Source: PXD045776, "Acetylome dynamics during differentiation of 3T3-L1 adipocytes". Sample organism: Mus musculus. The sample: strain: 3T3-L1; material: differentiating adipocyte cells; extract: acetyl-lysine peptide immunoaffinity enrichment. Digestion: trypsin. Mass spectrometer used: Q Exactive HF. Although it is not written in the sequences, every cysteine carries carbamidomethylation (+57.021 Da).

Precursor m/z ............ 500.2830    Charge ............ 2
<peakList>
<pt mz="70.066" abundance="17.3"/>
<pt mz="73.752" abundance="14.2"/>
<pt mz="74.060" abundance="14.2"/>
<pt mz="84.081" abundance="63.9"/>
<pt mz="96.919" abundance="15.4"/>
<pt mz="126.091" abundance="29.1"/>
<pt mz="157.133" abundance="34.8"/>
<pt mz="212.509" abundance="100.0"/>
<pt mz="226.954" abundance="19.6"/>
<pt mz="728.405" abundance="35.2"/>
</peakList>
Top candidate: TK[Acetyl]LTQNPR 55%
Neutral mass: 998.551 Da
What each peak is: 728.41 is b6 | 74.06 is a1 | 70.07 is immonium P | 126.09 is immonium K(ac)-NH3